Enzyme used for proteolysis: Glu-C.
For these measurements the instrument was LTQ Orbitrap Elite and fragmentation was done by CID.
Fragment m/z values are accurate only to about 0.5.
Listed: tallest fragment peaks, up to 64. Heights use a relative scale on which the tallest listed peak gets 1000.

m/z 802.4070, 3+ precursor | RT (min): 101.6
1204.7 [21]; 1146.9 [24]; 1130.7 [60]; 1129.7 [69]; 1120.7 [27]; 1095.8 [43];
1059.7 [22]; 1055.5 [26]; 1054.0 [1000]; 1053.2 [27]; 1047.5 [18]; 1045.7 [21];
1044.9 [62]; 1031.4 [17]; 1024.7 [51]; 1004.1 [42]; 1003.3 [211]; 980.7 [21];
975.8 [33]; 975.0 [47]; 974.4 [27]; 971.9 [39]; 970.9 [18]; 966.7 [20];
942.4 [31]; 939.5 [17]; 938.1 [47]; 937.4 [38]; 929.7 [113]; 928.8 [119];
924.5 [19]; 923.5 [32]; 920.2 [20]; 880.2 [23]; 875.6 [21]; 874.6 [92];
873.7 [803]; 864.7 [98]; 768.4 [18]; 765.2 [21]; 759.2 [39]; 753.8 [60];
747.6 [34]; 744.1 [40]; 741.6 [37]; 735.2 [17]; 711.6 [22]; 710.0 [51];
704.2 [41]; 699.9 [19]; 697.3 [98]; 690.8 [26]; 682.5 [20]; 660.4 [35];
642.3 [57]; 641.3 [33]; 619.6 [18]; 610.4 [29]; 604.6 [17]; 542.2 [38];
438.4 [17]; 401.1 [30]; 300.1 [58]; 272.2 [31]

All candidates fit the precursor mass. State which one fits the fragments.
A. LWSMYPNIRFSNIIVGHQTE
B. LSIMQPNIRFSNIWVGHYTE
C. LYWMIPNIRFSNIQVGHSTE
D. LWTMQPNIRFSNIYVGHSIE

LWTMQPNIRFSNIYVGHSIE, choice D. Matches among the b and y ions: 4 for A, 6 for B, 9 for C and 14 for D.

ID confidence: almost certain, 99%
Fragment matches: 542.2 is y5 | 641.3 is y6 | 711.6 is y12++ | 873.7 is y15++ | 937.4 is y16++ | 1003.3 is y17++ | 1054.0 is y18++ | 300.1 is b2 | 401.1 is b3 | 660.4 is b5 | 1129.7 is b19++ | 864.7 is y15-H2O++ | 642.3 is b5-H2O | 928.8 is y16-H2O++ or y16-NH3++